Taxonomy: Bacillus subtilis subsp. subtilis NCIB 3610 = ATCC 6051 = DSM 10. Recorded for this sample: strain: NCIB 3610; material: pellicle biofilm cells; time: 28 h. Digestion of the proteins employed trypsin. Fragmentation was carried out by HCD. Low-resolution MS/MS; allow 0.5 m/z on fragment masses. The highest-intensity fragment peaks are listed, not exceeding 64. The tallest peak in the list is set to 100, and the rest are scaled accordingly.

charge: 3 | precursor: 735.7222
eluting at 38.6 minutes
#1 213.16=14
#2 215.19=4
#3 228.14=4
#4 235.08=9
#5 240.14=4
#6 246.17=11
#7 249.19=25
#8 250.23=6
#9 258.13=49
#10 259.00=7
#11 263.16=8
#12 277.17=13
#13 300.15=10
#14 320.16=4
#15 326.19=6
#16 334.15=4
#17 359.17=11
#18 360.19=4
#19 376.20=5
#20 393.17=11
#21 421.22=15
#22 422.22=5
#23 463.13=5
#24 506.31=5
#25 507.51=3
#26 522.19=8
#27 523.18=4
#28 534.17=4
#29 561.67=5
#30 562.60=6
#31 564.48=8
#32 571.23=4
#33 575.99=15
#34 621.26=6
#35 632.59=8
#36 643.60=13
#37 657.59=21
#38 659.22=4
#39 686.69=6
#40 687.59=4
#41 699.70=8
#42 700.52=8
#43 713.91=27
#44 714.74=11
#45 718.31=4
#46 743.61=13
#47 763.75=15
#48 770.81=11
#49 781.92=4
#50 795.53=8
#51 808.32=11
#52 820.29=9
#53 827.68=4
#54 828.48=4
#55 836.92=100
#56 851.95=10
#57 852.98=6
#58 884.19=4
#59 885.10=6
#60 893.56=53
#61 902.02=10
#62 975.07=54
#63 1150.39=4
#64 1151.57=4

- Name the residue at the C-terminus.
  K, that is, lysine.

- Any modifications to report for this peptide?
  Yes, record carbamidomethylation on C11.

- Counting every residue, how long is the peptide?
  19 residues.

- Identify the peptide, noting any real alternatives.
  TGVYIGEITAC[Carbamidomethyl]RPQHYLVK (confidence 99%)

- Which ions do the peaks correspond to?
  y2-H2O at 228.14 | b3-H2O at 240.14 | y2 at 246.17 | b3 at 258.13 | y3 at 359.17 | a4 at 393.17 | b4 at 421.22 | b4 iso1 at 422.22 | y4 at 522.19 | y4 iso1 at 523.18 | b5 at 534.17 | y12++ at 743.61 | y13++ at 808.32 | y14++ at 836.92